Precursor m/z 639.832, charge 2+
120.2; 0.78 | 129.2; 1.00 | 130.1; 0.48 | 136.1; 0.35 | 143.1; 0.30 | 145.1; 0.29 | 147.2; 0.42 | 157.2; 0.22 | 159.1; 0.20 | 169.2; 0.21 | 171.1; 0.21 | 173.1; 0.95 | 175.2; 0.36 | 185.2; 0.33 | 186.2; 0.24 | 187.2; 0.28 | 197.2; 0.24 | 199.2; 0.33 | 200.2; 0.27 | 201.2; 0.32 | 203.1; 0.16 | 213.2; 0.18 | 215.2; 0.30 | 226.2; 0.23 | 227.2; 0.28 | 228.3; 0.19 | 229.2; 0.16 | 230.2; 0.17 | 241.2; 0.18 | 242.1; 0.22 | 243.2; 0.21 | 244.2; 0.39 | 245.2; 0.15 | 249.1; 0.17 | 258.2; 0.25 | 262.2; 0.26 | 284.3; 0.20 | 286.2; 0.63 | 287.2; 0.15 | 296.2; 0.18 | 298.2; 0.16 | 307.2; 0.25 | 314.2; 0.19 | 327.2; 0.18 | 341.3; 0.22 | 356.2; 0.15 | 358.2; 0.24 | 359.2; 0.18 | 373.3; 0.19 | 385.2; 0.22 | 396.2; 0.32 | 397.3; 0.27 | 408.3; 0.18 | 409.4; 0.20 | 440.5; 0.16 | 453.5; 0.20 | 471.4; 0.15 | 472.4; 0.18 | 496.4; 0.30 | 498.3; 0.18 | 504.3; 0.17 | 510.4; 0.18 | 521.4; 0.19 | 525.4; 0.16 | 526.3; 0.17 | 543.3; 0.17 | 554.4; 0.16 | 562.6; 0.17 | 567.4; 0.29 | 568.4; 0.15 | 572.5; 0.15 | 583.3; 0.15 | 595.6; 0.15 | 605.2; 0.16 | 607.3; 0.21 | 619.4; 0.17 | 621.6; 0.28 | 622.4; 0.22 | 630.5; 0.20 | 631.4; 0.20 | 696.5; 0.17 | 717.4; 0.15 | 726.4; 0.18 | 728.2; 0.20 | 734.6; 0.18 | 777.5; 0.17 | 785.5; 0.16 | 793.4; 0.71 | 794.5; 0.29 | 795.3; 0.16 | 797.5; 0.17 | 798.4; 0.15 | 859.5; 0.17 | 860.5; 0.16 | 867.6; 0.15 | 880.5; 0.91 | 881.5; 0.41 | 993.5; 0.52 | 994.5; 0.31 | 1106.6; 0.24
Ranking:
1. TALLSPEASFDK - 99%
Elemental formula: C57H91N13O20; Explained intensity: 35%; Cleavages seen: 9 of 11; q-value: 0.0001; From protein: NADH dehydrogenase [ubiquinone] 1 alpha subcomplex subunit 4 (A0A913YA90); Position in protein: 33-44; Taxon: Exaiptasia diaphana; Measured neutral mass: 1277.649 Da; Order not shown by the fragments: T1-A2, S9-F10
Peak labels: 120.2 [Imm-F] | 129.2 [y1-H2O] | 145.1 [a2] | 147.2 [y1] | 173.1 [b2] | 244.2 [y2-H2O] | 258.2 [a3] | 262.2 [y2] | 286.2 [b3] | 496.4 [y4] | 567.4 [y5] | 696.5 [y6] | 793.4 [y7] | 794.5 [y7 13C] | 880.5 [y8] | 881.5 [y8 13C] | 993.5 [y9] | 994.5 [y9 13C] | 1106.6 [y10]

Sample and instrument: The material is from Exaiptasia diaphana. Sample conditions: material: host tissue fraction (symbionts removed). Enzyme: trypsin. The fragmentation method was HCD, and the measurements were made on Orbitrap Fusion Lumos. Fragments were measured at unit resolution, so match them within 0.5 m/z.